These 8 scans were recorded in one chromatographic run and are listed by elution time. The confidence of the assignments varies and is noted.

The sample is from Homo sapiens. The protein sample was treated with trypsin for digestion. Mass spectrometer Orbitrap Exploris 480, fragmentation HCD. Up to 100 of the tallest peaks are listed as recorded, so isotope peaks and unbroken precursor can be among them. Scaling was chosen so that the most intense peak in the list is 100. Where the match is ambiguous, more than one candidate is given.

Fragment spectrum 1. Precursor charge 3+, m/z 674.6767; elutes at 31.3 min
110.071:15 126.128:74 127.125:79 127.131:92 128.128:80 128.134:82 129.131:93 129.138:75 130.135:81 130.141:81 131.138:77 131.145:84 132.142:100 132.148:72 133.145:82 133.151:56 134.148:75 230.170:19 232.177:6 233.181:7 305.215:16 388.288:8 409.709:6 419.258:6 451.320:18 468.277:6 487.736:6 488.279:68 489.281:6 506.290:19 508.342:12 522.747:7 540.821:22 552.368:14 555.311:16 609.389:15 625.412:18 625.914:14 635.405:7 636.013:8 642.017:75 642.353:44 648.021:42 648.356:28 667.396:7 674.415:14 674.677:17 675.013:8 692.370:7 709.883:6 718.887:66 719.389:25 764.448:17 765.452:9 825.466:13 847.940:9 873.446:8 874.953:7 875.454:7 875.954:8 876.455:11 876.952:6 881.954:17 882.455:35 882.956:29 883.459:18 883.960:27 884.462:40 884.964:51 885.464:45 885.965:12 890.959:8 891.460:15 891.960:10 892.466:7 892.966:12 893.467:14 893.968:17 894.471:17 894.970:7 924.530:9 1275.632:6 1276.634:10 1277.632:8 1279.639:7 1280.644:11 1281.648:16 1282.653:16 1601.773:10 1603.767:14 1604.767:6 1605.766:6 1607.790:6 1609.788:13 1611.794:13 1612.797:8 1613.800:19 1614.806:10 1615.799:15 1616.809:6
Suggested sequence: (tmtpro)-GGS(ph)PGSDRVSETGK(tmtpro)
Match confidence: more likely than not
Also possible: (tmtpro)-GGSPGS(ph)DRVSETGK(tmtpro) (less likely)
Marked peaks for the leading candidate: 126.128 reporter, 127.125 reporter, 127.131 reporter, 128.128 reporter, 128.134 reporter, 129.131 reporter, 129.138 reporter, 130.135 reporter, 130.141 reporter, 131.138 reporter, 131.145 reporter, 132.142 reporter, 132.148 reporter, 133.145 reporter, 133.151 reporter, 134.148 reporter, 305.215 whole tag, 419.258 b(2), 451.320 y(1), 488.279 b(3)-H3PO4, 489.281 b(3)-H3PO4 M+1, 508.342 y(2), 540.821 y(7)++, 609.389 y(3), 642.017 prec-H3PO4+++, 642.353 prec-H3PO4+++ M+1, 674.677 prec+++, 675.013 prec+++ M+1, 709.883 y(11)-H2O++, 718.887 y(11)++, 719.389 y(11)++ M+1, 825.466 y(5), 924.530 y(6), 1603.767 y(12), 1604.767 y(12) M+1, 1605.766 y(12) M+2

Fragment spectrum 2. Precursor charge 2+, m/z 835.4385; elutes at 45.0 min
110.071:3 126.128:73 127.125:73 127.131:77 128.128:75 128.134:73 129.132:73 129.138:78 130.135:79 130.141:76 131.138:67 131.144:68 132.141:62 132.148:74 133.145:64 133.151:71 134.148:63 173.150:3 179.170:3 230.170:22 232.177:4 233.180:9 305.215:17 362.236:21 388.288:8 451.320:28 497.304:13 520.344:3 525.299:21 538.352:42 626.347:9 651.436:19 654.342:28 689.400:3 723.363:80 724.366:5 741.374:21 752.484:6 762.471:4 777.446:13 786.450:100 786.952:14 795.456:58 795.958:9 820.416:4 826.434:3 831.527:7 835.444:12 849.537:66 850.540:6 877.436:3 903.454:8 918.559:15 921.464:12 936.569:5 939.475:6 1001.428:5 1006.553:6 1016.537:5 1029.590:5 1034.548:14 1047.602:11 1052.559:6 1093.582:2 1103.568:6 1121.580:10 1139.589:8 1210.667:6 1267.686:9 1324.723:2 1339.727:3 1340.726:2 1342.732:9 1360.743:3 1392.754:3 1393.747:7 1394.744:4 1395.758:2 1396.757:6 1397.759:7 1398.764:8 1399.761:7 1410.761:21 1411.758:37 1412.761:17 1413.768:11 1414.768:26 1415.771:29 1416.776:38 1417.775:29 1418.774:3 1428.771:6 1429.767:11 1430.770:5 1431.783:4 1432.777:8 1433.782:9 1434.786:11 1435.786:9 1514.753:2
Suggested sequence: (tmtpro)-GYES(ph)PTLSK(tmtpro)
Match confidence: almost certain
Marked peaks: 126.128 reporter, 127.125 reporter, 127.131 reporter, 128.128 reporter, 128.134 reporter, 129.132 reporter, 129.138 reporter, 130.135 reporter, 130.141 reporter, 131.138 reporter, 131.144 reporter, 132.141 reporter, 132.148 reporter, 133.145 reporter, 133.151 reporter, 134.148 reporter, 305.215 whole tag, 362.236 b(1), 451.320 y(1), 497.304 a(2), 520.344 y(2)-H2O, 525.299 b(2), 538.352 y(2), 626.347 a(3), 651.436 y(3), 654.342 b(3), 723.363 b(4)-H3PO4, 724.366 b(4)-H3PO4 M+1, 752.484 y(4), 786.450 prec-H3PO4++, 786.952 prec-H3PO4++ M+1, 820.416 b(5)-H3PO4, 826.434 prec-H2O++, 831.527 y(5)-H2O, 835.444 prec++, 849.537 y(5), 850.540 y(5) M+1, 918.559 y(6)-H3PO4, 921.464 b(6)-H3PO4, 1001.428 b(6)-H2O, 1016.537 y(6), 1034.548 b(7)-H3PO4, 1047.602 y(7)-H3PO4, 1121.580 b(8)-H3PO4, 1210.667 y(8)-H3PO4

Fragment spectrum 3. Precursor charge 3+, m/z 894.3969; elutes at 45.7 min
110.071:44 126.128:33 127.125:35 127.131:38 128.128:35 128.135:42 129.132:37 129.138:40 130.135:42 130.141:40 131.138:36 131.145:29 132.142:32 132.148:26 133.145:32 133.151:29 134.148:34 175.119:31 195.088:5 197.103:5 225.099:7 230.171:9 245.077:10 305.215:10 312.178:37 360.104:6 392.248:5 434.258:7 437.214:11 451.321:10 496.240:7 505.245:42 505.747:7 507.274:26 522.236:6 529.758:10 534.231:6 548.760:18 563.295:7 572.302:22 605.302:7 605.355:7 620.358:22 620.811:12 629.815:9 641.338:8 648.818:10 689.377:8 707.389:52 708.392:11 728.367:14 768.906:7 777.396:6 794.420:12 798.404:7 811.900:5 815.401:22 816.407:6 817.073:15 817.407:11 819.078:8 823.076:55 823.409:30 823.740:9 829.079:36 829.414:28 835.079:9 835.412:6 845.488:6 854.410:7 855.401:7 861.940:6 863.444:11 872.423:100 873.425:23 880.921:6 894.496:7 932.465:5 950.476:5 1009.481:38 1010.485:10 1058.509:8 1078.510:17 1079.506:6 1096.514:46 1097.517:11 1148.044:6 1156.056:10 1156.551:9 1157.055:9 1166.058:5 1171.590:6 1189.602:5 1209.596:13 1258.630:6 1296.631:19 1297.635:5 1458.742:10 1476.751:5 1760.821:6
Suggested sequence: (tmtpro)-SDLSSS(ph)SGS(ph)LSLSHGSSSLEHR
Match confidence: more likely than not
Also possible: (tmtpro)-SDLSSS(ph)S(ph)GSLSLSHGSSSLEHR (less likely)
Marked peaks for the leading candidate: 110.071 imm H, 126.128 reporter, 127.125 reporter, 127.131 reporter, 128.128 reporter, 128.135 reporter, 129.132 reporter, 129.138 reporter, 130.135 reporter, 130.141 reporter, 131.138 reporter, 131.145 reporter, 132.142 reporter, 132.148 reporter, 133.145 reporter, 133.151 reporter, 134.148 reporter, 175.119 y(1), 195.088 HG internal, 197.103 SH-CO internal, 225.099 SH internal, 305.215 whole tag, 312.178 y(2), 392.248 b(1), 496.240 y(9)-H2O++, 505.245 y(9)++, 505.747 y(9)++ M+1, 507.274 b(2), 548.760 y(10)++, 605.302 y(11)++, 620.358 b(3), 641.338 y(5), 648.818 y(12)++, 689.377 b(4)-H2O, 707.389 b(4), 708.392 b(4) M+1, 728.367 y(6), 794.420 b(5), 811.900 y(16)-H3PO4++, 815.401 y(7), 816.407 y(7) M+1, 854.410 y(8)-H2O, 855.401 y(8)-NH3, 863.444 b(6)-H3PO4, 872.423 y(8), 873.425 y(8) M+1, 950.476 b(7)-H3PO4, 1009.481 y(9), 1010.485 y(9) M+1, 1078.510 y(10)-H2O, 1079.506 y(10)-H2O M+1, 1096.514 y(10), 1097.517 y(10) M+1, 1209.596 y(11), 1296.631 y(12), 1297.635 y(12) M+1

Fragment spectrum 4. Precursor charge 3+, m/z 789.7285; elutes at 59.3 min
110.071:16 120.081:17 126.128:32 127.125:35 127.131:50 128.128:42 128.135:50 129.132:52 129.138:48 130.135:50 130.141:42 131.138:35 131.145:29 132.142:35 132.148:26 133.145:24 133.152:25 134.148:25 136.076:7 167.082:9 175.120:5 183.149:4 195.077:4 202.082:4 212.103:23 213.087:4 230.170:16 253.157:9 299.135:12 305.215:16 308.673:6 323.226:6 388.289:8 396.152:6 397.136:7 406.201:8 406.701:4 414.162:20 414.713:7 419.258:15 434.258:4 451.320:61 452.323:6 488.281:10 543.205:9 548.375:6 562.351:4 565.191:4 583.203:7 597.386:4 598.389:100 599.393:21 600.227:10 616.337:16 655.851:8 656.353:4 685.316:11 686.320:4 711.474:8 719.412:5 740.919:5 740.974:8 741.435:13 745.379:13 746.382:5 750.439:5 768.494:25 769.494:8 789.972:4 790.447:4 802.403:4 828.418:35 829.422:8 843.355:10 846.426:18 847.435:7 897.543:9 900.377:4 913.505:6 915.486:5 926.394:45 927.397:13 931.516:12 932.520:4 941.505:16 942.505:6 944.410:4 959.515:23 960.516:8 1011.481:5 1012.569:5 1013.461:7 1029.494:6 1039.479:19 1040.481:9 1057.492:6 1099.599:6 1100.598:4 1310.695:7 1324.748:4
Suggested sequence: (tmtpro)-NS(ph)QETIPNSDEGIFK(tmtpro)
Match confidence: almost certain
Marked peaks: 120.081 imm F, 126.128 reporter, 127.125 reporter, 127.131 reporter, 128.128 reporter, 128.135 reporter, 129.132 reporter, 129.138 reporter, 130.135 reporter, 130.141 reporter, 131.138 reporter, 131.145 reporter, 132.142 reporter, 132.148 reporter, 133.145 reporter, 133.152 reporter, 134.148 reporter, 202.082 NS internal, 212.103 PN internal, 299.135 PNS internal, 305.215 whole tag, 414.162 PNSD internal, 419.258 b(1), 451.320 y(1), 452.323 y(1) M+1, 488.281 b(2)-H3PO4, 543.205 PNSDE internal, 598.389 y(2), 599.393 y(2) M+1, 600.227 PNSDEG internal, 616.337 b(3)-H3PO4, 655.851 y(9)++, 656.353 y(9)++ M+1, 711.474 y(3), 745.379 b(4)-H3PO4, 746.382 b(4)-H3PO4 M+1, 768.494 y(4), 769.494 y(4) M+1, 843.355 b(4), 846.426 b(5)-H3PO4, 847.435 b(5)-H3PO4 M+1, 897.543 y(5), 926.394 b(5)-H2O, 927.397 b(5)-H2O M+1, 944.410 b(5), 959.515 b(6)-H3PO4, 960.516 b(6)-H3PO4 M+1, 1012.569 y(6), 1029.494 a(6), 1039.479 b(6)-H2O, 1040.481 b(6)-H2O M+1, 1057.492 b(6), 1099.599 y(7), 1100.598 y(7) M+1, 1310.695 y(9)

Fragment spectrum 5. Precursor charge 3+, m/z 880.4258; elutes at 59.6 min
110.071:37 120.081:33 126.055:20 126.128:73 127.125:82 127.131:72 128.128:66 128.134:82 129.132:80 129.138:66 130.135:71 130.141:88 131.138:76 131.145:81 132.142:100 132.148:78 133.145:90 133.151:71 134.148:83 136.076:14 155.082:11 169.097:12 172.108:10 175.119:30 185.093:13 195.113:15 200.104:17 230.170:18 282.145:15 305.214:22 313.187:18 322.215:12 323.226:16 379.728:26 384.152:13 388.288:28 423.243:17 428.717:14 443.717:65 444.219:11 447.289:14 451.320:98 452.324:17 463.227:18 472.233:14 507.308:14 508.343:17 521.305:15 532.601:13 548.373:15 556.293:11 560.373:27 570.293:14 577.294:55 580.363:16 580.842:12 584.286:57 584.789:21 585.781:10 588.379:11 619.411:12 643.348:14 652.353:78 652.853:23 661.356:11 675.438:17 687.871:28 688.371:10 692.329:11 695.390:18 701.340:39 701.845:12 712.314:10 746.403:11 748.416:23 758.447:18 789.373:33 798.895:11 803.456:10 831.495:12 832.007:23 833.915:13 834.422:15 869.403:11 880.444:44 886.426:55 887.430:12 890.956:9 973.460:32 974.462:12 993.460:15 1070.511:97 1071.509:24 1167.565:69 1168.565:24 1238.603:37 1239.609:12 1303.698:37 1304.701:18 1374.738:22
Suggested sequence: (tmtpro)-RLS(ph)DSPVFDAPPSPPDSLSDR
Match confidence: almost certain
Marked peaks: 120.081 imm F, 126.128 reporter, 127.125 reporter, 127.131 reporter, 128.128 reporter, 128.134 reporter, 129.132 reporter, 129.138 reporter, 130.135 reporter, 130.141 reporter, 131.138 reporter, 131.145 reporter, 132.142 reporter, 132.148 reporter, 133.145 reporter, 133.151 reporter, 134.148 reporter, 169.097 AP internal, 175.119 y(1), 185.093 SP internal, 195.113 PP internal, 282.145 PPS internal, 305.214 whole tag, 322.215 b(3)-H3PO4++, 379.728 b(4)-H3PO4++, 423.243 b(5)-H3PO4++, 428.717 b(4)++, 443.717 y(8)++, 444.219 y(8)++ M+1, 463.227 b(5)-H2O++, 472.233 b(5)++, 521.305 b(7)-H3PO4++, 570.293 b(7)++, 577.294 y(5), 584.286 y(11)++, 584.789 y(11)++ M+1, 652.353 b(9)-H3PO4++, 652.853 b(9)-H3PO4++ M+1, 687.871 b(10)-H3PO4++, 688.371 b(10)-H3PO4++ M+1, 701.340 b(9)++, 701.845 b(9)++ M+1, 758.447 b(4)-H3PO4, 789.373 y(7), 833.915 b(12)++, 834.422 b(12)++ M+1, 869.403 y(8)-NH3, 886.426 y(8), 887.430 y(8) M+1, 973.460 y(9), 974.462 y(9) M+1, 1070.511 y(10), 1071.509 y(10) M+1, 1167.565 y(11), 1168.565 y(11) M+1, 1238.603 y(12), 1239.609 y(12) M+1, 1303.698 b(9)-H3PO4, 1304.701 b(9)-H3PO4 M+1, 1374.738 b(10)-H3PO4

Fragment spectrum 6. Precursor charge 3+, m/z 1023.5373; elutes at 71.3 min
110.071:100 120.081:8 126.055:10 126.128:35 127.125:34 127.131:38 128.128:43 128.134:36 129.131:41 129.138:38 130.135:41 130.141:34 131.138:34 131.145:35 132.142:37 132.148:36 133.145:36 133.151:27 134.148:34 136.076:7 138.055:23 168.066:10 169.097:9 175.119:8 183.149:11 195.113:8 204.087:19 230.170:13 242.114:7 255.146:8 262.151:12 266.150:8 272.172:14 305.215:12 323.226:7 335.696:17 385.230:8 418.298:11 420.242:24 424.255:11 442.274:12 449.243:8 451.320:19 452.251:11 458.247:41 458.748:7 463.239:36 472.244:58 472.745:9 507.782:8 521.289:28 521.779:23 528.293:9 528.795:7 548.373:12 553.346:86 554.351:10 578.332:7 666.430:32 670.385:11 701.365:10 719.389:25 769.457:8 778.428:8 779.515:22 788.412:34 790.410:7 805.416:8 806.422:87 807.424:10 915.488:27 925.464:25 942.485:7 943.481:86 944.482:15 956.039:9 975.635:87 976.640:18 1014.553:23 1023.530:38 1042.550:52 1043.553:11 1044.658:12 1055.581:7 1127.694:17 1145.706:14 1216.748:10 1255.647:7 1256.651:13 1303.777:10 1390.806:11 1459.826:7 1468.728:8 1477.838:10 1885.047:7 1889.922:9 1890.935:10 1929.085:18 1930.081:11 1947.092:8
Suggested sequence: (tmtpro)-DTPTSHVPSGPLSSSATS(ph)PVLLPALPR
Match confidence: highly likely
Also possible: (tmtpro)-DTPTSHVPS(ph)GPLSSSATSPVLLPALPR (less likely)
Marked peaks for the leading candidate: 110.071 imm H, 126.128 reporter, 127.125 reporter, 127.131 reporter, 128.128 reporter, 128.134 reporter, 129.131 reporter, 129.138 reporter, 130.135 reporter, 130.141 reporter, 131.138 reporter, 131.145 reporter, 132.142 reporter, 132.148 reporter, 133.145 reporter, 133.151 reporter, 134.148 reporter, 169.097 PA internal, 175.119 y(1), 242.114 PSG internal, 255.146 y(2)-NH3, 272.172 y(2), 305.215 whole tag, 420.242 b(1), 452.251 PSGPL internal, 463.239 b(6)-H2O++, 472.244 b(6)++, 472.745 b(6)++ M+1, 521.289 b(2), 521.779 b(7)++, 553.346 y(5), 554.351 y(5) M+1, 666.430 y(6), 719.389 b(4), 778.428 a(5), 779.515 y(7), 788.412 y(15)++, 806.422 b(5), 807.424 b(5) M+1, 915.488 a(6), 925.464 b(6)-H2O, 943.481 b(6), 944.482 b(6) M+1, 975.635 y(9), 976.640 y(9) M+1, 1014.553 a(7), 1042.550 b(7), 1043.553 b(7) M+1, 1044.658 y(10)-H3PO4, 1145.706 y(11)-H3PO4, 1216.748 y(12)-H3PO4, 1303.777 y(13)-H3PO4, 1390.806 y(14)-H3PO4, 1477.838 y(15)-H3PO4, 1929.085 y(20)-H3PO4, 1930.081 y(20)-H3PO4 M+1

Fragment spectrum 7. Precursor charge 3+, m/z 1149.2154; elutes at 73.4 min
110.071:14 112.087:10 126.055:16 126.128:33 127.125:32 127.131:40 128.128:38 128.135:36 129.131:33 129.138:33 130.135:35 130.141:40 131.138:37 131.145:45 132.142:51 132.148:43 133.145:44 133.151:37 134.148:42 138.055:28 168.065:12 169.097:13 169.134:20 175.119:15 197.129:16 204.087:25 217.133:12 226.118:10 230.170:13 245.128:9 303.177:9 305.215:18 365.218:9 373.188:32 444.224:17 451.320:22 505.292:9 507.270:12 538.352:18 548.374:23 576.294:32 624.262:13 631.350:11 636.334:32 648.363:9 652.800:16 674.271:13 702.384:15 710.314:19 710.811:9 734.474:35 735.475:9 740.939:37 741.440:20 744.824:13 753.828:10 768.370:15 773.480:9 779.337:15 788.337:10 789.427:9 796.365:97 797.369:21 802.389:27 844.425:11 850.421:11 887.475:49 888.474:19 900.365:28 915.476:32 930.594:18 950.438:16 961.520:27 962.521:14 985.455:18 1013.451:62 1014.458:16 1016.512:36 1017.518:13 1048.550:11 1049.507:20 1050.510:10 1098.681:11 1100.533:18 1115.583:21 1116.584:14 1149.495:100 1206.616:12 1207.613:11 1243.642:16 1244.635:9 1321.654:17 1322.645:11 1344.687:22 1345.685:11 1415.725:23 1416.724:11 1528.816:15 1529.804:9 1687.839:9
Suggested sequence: (tmtpro)-EAMC(cam)PGVS(ph)GEDSSLLLATQVEGQATNLQR
Match confidence: highly likely
Marked peaks: 112.087 imm R-NH3, 126.128 reporter, 127.125 reporter, 127.131 reporter, 128.128 reporter, 128.135 reporter, 129.131 reporter, 129.138 reporter, 130.135 reporter, 130.141 reporter, 131.138 reporter, 131.145 reporter, 132.142 reporter, 132.148 reporter, 133.145 reporter, 133.151 reporter, 134.148 reporter, 175.119 y(1), 303.177 y(2), 305.215 whole tag, 505.292 b(2), 631.350 y(5), 636.334 b(3), 702.384 y(6), 768.370 a(4), 796.365 b(4), 797.369 b(4) M+1, 887.475 y(8), 888.474 y(8) M+1, 950.438 b(6), 1016.512 y(9), 1017.518 y(9) M+1, 1049.507 b(7), 1050.510 b(7) M+1, 1115.583 y(10), 1116.584 y(10) M+1, 1243.642 y(11), 1244.635 y(11) M+1, 1344.687 y(12), 1345.685 y(12) M+1, 1415.725 y(13), 1416.724 y(13) M+1, 1528.816 y(14)

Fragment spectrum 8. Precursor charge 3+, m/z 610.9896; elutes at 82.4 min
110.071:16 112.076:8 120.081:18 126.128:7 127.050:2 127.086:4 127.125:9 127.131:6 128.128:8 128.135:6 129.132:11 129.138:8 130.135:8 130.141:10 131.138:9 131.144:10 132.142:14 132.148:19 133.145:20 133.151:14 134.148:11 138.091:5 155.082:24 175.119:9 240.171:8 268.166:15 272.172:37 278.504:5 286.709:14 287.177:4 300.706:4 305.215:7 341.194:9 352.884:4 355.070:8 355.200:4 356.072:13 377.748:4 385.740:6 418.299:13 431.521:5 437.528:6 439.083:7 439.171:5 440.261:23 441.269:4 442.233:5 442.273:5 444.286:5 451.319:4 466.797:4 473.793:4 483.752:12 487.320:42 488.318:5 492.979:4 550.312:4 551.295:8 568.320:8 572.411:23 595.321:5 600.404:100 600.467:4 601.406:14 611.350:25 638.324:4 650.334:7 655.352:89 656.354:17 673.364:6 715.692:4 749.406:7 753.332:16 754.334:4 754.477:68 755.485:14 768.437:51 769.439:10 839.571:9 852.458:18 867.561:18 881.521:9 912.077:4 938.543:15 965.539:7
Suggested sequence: (tmtpro)-LS(ph)LPGLLSQVS(ph)PR
Match confidence: almost certain
Marked peaks: 126.128 reporter, 127.086 PG-CO internal, 127.125 reporter, 127.131 reporter, 128.128 reporter, 128.135 reporter, 129.132 reporter, 129.138 reporter, 130.135 reporter, 130.141 reporter, 131.138 reporter, 131.144 reporter, 132.142 reporter, 132.148 reporter, 133.145 reporter, 133.151 reporter, 134.148 reporter, 155.082 PG internal, 175.119 y(1), 268.166 LPG internal, 272.172 y(2), 305.215 whole tag, 341.194 y(3)-H3PO4, 418.299 b(1), 439.171 y(3), 440.261 y(4)-H3PO4, 441.269 y(4)-H3PO4 M+1, 487.320 b(2)-H3PO4, 568.320 y(5)-H3PO4, 600.404 b(3)-H3PO4, 601.406 b(3)-H3PO4 M+1, 655.352 y(6)-H3PO4, 656.354 y(6)-H3PO4 M+1, 753.332 y(6), 754.334 y(6) M+1, 754.477 b(5)-H3PO4, 755.485 b(5)-H3PO4 M+1, 768.437 y(7)-H3PO4, 769.439 y(7)-H3PO4 M+1, 852.458 b(5), 867.561 b(6)-H3PO4, 881.521 y(8)-H3PO4, 938.543 y(9)-H3PO4, 965.539 b(6)